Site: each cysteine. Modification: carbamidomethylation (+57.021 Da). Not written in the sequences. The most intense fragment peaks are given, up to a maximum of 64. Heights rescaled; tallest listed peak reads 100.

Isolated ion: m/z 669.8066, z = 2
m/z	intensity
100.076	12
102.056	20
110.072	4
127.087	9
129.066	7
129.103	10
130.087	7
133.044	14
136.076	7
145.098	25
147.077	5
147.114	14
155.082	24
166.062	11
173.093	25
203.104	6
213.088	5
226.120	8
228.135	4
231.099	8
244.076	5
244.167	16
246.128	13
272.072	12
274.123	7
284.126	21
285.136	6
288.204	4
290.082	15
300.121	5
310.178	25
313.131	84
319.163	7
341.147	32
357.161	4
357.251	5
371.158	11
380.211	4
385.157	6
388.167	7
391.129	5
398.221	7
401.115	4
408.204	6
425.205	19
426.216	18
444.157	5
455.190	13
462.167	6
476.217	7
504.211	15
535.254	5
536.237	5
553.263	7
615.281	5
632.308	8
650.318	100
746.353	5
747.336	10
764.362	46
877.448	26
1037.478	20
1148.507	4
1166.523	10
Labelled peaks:
imm E 102.056
y1-H2O 129.103
y1-NH3 130.087
imm C(cam) 133.044
imm Y 136.076
a2 145.098
y1 147.114
b2-H2O 155.082
b2 173.093
internal TE-CO 203.104
internal TE-H2O 213.088
internal PQ 226.120
internal IN 228.135
internal TE 231.099
internal CI-CO 246.128
internal EC-H2O 272.072
internal CI 274.123
b3-H2O 284.126
internal EC 290.082
y2 310.178
internal PQD 341.147
internal CIN 388.167
internal TEC 391.129
y3 425.205
b4-H2O 444.157
internal NPQD 455.190
b4 462.167
internal TECI 504.211
y4-H2O 535.254
y4-NH3 536.237
y4 553.263
y5-H2O 632.308
y5 650.318
y6-H2O 746.353
y6-NH3 747.336
y6 764.362
y7 877.448
y8 1037.478
y9-H2O 1148.507
y9 1166.523
Top hit: ATECINPQDYK [99%]
Monoisotopic mass: 1337.5922 Da; Precursor error: +4.8 ppm; Intensity explained: 71%; Precursor neutral mass: 1337.599 Da

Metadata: The sample analysed here came from Homo sapiens. Sample conditions: clinical group: histologically normal; time: adult; material: liver; extract: basic reversed-phase peptide fractionation; method: basic reversed-phase fractionation, LTQ Orbitrap Velos; fraction: 08. Tandem mass spectra were obtained by HCD.